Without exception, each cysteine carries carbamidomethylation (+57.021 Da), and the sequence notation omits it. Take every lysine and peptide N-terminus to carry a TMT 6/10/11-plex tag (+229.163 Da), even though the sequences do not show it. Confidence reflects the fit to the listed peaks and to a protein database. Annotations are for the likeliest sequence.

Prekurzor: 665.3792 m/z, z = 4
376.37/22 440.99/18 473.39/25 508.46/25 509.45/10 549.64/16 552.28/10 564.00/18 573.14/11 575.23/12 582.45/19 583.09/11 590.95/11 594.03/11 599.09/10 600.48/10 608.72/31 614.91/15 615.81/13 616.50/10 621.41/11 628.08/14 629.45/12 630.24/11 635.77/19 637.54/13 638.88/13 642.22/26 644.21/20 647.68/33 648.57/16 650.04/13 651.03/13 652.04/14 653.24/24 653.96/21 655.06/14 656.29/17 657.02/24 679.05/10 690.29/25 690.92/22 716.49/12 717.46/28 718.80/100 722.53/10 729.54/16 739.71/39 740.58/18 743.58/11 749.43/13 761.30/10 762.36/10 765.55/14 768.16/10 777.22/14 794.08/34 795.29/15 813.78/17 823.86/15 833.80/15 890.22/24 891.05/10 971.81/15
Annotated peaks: y1 (376.37), y2 (473.39), y4 (717.46), y9^2 (638.88), y12^2 (813.78), b12^2 (777.22), b14^2 (890.22), b15^2 (971.81), b11-H2O^2 or y11^2 (739.71)
Assignment: SNM[Oxidation]IQTIFTTIGLLYPFPK
P(correct): 90%
Mods: oxidation on M3
Formula: C120[13C]8H202N24[15N]2O32S
Monoisotopic mass: 2657.4908 Da
Backbone bonds with an ion: 7 of 18
Species: Homo sapiens
Stretches of unproven order: S1-I7, F8-T10, I11-G12, P16-F17

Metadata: Source organism: Homo sapiens. Enzymatic digestion was performed using trypsin. Instrument: Orbitrap Fusion Lumos (fragmentation by CID). Fragment tolerance: 0.5 m/z.